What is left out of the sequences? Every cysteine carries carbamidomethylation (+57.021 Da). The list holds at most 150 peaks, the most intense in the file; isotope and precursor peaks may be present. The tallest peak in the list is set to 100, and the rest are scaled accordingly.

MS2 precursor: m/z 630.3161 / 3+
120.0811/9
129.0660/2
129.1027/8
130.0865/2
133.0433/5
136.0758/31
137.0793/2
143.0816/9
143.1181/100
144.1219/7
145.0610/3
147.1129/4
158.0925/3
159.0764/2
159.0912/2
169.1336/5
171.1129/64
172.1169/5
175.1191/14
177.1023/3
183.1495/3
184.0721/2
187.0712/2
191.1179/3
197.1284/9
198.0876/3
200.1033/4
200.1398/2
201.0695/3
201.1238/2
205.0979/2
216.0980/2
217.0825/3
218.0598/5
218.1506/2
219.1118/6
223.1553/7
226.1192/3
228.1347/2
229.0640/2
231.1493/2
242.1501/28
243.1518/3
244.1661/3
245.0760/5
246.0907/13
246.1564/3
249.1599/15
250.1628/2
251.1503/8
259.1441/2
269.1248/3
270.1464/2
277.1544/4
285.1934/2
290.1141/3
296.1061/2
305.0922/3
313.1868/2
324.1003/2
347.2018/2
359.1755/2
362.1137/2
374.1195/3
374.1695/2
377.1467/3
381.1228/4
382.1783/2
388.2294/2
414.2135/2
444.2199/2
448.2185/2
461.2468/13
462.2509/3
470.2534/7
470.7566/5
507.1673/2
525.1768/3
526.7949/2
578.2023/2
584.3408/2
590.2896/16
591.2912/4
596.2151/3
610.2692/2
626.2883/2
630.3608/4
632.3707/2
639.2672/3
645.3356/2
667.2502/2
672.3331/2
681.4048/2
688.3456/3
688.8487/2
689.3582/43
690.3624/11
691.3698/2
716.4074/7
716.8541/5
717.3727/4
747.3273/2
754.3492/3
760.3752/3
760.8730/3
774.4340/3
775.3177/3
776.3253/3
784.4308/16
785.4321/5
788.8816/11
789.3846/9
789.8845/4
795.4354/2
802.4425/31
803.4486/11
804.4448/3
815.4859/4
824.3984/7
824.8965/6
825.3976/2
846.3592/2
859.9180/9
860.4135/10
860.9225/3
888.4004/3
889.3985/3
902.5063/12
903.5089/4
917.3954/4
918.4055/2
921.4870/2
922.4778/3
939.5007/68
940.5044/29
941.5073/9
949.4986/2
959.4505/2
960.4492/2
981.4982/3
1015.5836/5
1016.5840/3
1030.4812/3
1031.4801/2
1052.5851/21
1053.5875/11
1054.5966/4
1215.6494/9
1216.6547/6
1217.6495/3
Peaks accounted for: 129.0660 is internal-AG, 133.0433 is imm(C(cam)), 136.0758 is imm(Y), 137.0793 is imm(Y)+i, 143.0816 is internal-AA, 143.1181 is a2, 144.1219 is a2+i, 145.0610 is internal-GS, 158.0925 is y1-17, 171.1129 is b2, 172.1169 is b2+i, 175.1191 is y1, 198.0876 is internal-NT-18, 200.1033 is internal-AAG, 216.0980 is internal-NT, 218.0598 is internal-GC, 223.1553 is internal-IH-28, 242.1501 is b3, 243.1518 is b3+i, 246.1564 is y2, 249.1599 is internal-YI-28, 250.1628 is internal-YI-28+i, 251.1503 is internal-IH, 277.1544 is internal-YI, 285.1934 is a4, 296.1061 is internal-CY-28, 305.0922 is internal-SGC, 313.1868 is b4, 324.1003 is internal-CY, 347.2018 is y3, 362.1137 is internal-GSGC, 381.1228 is internal-GCY, 414.2135 is internal-YIH, 444.2199 is y4-17, 461.2468 is y4, 462.2509 is y4+i, 470.2534 is y8^2, 470.7566 is y8^2+i, 526.7949 is y9^2, 590.2896 is y5, 591.2912 is y5+i, 672.3331 is y6-17, 688.3456 is y11^2, 688.8487 is y11^2+i, 689.3582 is y6, 690.3624 is y6+i, 691.3698 is y6+2i, 716.8541 is y12^2, 760.3752 is y13^2, 760.8730 is y13^2+i, 784.4308 is y7-18, 785.4321 is y7-18+i, 788.8816 is y14^2, 789.3846 is y14^2+i, 789.8845 is y14^2+2i, 802.4425 is y7, 803.4486 is y7+i, 804.4448 is y7+2i, 824.3984 is y15^2, 824.8965 is y15^2+i, 825.3976 is y15^2+2i, 859.9180 is y16^2, 860.4135 is y16^2+i, 860.9225 is y16^2+2i, 921.4870 is y8-18, 922.4778 is y8-17, 939.5007 is y8, 940.5044 is y8+i, 941.5073 is y8+2i, 1052.5851 is y9, 1053.5875 is y9+i, 1054.5966 is y9+2i, 1215.6494 is y10, 1216.6547 is y10+i, 1217.6495 is y10+2i
Top candidate: AVAAGSGCYIHIVENTAR
ID confidence: 0.99
Other contenders: none found
Error: +0.2 ppm
Stretches of unproven order: A1-V2

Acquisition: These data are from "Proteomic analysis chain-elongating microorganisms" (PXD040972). Recorded for this sample: organism: Clostridium kluyveri-dominated enrichment culture; material: cell pellet; medium: mineral medium. Proteins were proteolysed with trypsin. The fragmentation method was HCD, and the measurements were made on Q Exactive.